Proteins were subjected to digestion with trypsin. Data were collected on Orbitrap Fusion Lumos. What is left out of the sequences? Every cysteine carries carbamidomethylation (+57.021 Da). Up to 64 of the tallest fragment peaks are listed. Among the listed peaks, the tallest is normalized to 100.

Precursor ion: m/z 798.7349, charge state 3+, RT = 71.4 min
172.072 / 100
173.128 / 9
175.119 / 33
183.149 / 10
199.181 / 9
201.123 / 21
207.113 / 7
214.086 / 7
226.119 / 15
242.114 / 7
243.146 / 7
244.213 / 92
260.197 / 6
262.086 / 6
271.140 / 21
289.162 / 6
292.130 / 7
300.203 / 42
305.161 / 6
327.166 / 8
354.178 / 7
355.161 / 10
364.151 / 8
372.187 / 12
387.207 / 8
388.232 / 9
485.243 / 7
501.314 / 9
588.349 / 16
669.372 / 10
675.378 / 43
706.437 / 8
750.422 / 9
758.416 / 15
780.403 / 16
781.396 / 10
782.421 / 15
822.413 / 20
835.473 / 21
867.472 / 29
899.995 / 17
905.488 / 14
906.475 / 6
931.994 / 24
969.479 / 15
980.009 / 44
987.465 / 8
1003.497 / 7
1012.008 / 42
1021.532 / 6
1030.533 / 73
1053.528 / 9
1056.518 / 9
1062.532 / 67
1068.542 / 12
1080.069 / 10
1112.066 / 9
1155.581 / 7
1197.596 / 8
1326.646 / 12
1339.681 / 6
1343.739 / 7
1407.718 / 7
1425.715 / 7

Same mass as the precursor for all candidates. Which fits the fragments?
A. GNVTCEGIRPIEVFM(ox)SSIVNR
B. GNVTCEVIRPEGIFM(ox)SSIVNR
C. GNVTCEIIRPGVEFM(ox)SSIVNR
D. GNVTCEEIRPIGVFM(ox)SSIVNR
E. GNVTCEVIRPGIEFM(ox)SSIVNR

Answer: A

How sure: 99%
Annotated peaks:
| m/z | ion |
|---|---|
| 172.07 | b2 |
| 173.13 | int(VT-CO) |
| 175.12 | y1 |
| 201.12 | int(VT) |
| 243.15 | a3 |
| 262.09 | int(TC) |
| 271.14 | b3 |
| 289.16 | y2 |
| 354.18 | b4-H2O |
| 355.16 | b4-NH3 |
| 372.19 | b4 |
| 388.23 | y3 |
| 485.24 | y8++ |
| 501.31 | y4 |
| 588.35 | y5 |
| 675.38 | y6 |
| 750.42 | y13-CH4SO++ |
| 758.42 | y7-CH4SO |
| 782.42 | y13++ |
| 822.41 | y7 |
| 835.47 | y15-CH4SO++ |
| 867.47 | y15++ |
| 900.00 | y16-CH4SO++ |
| 905.49 | y8-CH4SO |
| 931.99 | y16++ |
| 969.48 | y8 |
| 980.01 | y17-CH4SO++ |
| 987.47 | b9 |
| 1003.50 | y17-NH3++ |
| 1012.01 | y17++ |
| 1030.53 | y18-CH4SO++ |
| 1053.53 | b19++ |
| 1062.53 | y18++ |
| 1068.54 | y9 |
| 1080.07 | y19-CH4SO++ |
| 1112.07 | y19++ |
| 1197.60 | b11 |
| 1326.65 | b12 |
| 1343.74 | y12-CH4SO |
| 1407.72 | y12 |
| 1425.72 | b13 |